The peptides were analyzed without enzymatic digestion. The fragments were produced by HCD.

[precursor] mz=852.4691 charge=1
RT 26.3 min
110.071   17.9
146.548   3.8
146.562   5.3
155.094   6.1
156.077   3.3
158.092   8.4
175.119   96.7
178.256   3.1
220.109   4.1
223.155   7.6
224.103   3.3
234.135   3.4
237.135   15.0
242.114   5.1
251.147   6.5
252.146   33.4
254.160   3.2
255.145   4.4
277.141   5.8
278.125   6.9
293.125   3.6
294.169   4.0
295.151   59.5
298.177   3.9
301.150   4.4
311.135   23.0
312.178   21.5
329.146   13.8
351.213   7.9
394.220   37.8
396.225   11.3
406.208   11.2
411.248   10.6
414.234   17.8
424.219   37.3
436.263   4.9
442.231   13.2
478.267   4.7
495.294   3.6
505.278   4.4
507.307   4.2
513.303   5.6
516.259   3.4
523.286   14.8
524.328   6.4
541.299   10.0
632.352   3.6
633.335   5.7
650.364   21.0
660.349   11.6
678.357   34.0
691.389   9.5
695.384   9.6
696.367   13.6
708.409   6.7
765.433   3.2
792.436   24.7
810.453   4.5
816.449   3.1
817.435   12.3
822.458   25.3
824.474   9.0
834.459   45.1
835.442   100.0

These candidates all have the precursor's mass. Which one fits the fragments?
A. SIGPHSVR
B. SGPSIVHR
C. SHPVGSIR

Option: B; peptide: SGPSIVHR. Matched b and y fragment ions: 3 for A, 11 for B and 3 for C.

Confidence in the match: 0.99
Peak assignments: parent-NH3+ (835.44) | y1+ (175.12) | parent-H2O+ (834.46) | b5-H2O+ (424.22) | b7+ (678.36) | b4-H2O+ (311.14) | y2+ (312.18) | a7+ (650.36) | Imm-H (110.07) | a5+ (414.23) | internal VH (237.14) | b6-H2O+ (523.29) | b4+ (329.15) | b5+ (442.23) | b7-H2O+ (660.35) | y3+ (411.25) | b6+ (541.30) | y6-NH3+ (691.39) | y6+ (708.41) | y4+ (524.33) | a6+ (513.30) | b3+ (242.11) | a4+ (301.15) | y4-NH3+ (507.31) | y2-H2O+ (294.17) | internal PSI (298.18) | y7+ (765.43)